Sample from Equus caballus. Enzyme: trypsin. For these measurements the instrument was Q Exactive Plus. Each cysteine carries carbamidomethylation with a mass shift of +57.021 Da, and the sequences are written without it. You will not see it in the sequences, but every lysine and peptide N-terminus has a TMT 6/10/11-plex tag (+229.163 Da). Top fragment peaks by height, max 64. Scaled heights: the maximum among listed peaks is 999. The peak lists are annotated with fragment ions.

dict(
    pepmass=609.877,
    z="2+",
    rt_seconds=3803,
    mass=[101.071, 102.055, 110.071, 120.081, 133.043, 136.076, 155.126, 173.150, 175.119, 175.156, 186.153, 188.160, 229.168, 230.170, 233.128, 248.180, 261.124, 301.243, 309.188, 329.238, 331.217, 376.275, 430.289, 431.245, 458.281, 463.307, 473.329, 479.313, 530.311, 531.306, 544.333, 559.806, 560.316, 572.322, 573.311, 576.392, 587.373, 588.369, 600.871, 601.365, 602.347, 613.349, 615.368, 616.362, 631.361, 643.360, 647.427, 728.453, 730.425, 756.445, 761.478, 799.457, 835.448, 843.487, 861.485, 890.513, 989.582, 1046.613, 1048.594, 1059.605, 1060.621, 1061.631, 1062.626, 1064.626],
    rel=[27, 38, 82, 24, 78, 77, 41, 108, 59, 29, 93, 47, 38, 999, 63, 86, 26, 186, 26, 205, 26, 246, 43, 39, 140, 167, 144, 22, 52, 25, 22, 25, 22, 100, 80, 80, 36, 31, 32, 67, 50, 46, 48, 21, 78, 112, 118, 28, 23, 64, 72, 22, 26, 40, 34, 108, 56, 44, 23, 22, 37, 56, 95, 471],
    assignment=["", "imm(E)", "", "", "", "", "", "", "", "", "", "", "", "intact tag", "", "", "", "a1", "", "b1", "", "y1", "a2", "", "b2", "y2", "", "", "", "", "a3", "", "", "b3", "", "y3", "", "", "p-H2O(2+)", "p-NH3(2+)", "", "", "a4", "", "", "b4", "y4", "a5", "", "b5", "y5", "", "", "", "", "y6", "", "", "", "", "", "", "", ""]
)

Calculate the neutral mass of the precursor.
1217.739 Da, from (m/z − 1.00728) × 2.

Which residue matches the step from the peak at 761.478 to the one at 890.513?
Observed difference: 129.035. Matching residue: glutamate (E). Residue mass: 129.043.

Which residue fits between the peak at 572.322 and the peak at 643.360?
It works out to 71.038, which fits alanine (A) (residue mass 71.037).

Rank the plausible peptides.
VENALSK, probability 99%

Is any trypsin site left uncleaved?
Missed sites: 0.

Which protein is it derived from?
BPI fold containing family A member 2 (BPIFA2, F7DU87), residues 85 to 91 (shared; other genes: 1).